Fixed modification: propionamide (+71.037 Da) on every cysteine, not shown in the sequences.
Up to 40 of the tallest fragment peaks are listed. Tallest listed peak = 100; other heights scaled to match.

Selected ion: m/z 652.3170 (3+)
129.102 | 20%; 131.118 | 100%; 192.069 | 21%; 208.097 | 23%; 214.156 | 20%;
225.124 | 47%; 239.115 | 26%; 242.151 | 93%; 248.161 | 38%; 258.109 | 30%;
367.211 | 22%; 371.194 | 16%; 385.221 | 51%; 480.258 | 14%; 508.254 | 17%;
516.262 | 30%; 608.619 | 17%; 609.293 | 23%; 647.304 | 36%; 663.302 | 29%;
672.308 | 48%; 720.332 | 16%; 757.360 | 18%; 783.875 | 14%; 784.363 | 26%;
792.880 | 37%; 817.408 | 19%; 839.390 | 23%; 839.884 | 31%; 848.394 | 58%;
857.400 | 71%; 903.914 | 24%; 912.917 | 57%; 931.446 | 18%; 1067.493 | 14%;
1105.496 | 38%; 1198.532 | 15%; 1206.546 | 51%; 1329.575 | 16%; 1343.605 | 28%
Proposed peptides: {"LQEAGIHTCNGLMMHTK": "99%"}
Mods: only the fixed ones | Calculated mass: 1953.9223 Da | Precursor mass error: +3.5 ppm | Bond coverage: 12 of 16 | Measured neutral mass: 1953.929 Da
What each peak is: 248.161 [y2+], 385.221 [y3+], 516.262 [y4+], 647.304 [y5+], 817.408 [y7+], 931.446 [y8+], 1105.496 [y9+], 1206.546 [y10+], 1343.605 [y11+], 672.308 [y11++], 757.360 [y13++], 792.880 [y14++], 857.400 [y15++], 242.151 [b2+], 371.194 [b3+], 129.102 [y1-H2O+], 367.211 [y3-H2O+], 663.302 [y11-H2O++], 783.875 [y14-H2O++], 784.363 [y14-NH3++], 848.394 [y15-H2O++], 912.917 [y16-NH3++], 225.124 [b2-NH3+], 214.156 [a2+], 239.115 [int(HT)], 258.109 [int(QE)]

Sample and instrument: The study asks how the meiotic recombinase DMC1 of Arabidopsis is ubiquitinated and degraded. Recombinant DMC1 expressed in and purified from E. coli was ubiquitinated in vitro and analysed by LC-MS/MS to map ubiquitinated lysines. In vitro ubiquitinated recombinant DMC1 reduced with DTT, alkylated with acrylamide, FASP trypsin digestion; nanoLC (EASY-nLC 1200, C18) on Orbitrap Fusion Lumos, data-dependent HCD MS/MS. Digestion: trypsin. Spectra were acquired on Orbitrap Fusion Lumos.